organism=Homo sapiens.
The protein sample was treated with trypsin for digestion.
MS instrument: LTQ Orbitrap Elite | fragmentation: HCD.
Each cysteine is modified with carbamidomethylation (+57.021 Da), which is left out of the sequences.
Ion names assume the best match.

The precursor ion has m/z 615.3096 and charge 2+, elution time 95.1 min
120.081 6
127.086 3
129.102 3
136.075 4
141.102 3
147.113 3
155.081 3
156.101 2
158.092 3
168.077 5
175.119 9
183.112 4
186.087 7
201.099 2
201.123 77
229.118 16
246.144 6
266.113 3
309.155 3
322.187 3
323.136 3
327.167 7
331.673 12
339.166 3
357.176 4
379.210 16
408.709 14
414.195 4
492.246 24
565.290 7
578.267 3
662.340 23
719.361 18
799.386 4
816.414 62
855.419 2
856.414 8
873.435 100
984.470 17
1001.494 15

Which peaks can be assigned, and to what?
y1 at 175.119, y2 at 322.187, y3 at 379.210, y4 at 565.290, y5 at 662.340, y5^2+ at 331.673, y6 at 719.361, y7 at 816.414, y7^2+ at 408.709, y8 at 873.435, y9 at 1001.494, b2 at 229.118, b3 at 357.176, b4 at 414.195, y1-17 at 158.092, y7-17 at 799.386, y8-17 at 856.414, y9-17 at 984.470, b3-18 at 339.166, a2 at 201.123, internal GP-28 at 127.086, internal GP at 155.081, internal QG at 186.087, internal GPGP at 309.155, immonium F at 120.081

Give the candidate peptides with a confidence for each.
DLQGPGPWGFR, probability 99%

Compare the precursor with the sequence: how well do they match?
The calculated value is m/z 615.3067, and the resulting error is +4.7 ppm.

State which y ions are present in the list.
y1, y2, y3, y4, y5, y6, y7, y8 and y9.

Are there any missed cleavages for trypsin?
None present.

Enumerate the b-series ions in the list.
b2, b3 and b4.